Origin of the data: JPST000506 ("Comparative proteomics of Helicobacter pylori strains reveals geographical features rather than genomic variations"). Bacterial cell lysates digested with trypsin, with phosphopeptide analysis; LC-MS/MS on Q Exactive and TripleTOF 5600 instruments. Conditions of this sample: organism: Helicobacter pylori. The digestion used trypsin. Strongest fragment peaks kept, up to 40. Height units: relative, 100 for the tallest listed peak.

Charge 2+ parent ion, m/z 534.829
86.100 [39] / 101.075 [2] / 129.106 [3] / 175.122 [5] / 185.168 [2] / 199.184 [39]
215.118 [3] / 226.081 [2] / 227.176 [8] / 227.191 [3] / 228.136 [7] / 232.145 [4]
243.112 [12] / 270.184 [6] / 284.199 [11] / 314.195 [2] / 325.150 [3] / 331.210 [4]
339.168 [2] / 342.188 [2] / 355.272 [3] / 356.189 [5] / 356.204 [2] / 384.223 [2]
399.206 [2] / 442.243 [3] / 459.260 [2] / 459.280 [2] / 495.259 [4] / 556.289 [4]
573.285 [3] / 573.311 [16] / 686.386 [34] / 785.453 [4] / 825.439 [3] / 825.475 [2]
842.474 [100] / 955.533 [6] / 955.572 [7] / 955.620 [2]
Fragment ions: 175.122 is y1, 199.184 is a2, 215.118 is y2-NH3, 227.176 is b2, 228.136 is internal IN, 270.184 is internal IGV, 284.199 is b3, 331.210 is y3, 384.223 is internal GVIN, 442.243 is y4-NH3, 459.260 is y4, 556.289 is y5-NH3, 573.311 is y5, 686.386 is y6, 785.453 is y7, 842.474 is y8, 955.572 is y9
Plausible peptides:
1. IIGVINQVGR | 0.99
Modified residues: none; Formula: C47H85N15O13; Monoisotopic mass: 1067.6451 Da; Share of listed intensity explained: 70%; Order taken from the database: V8-G9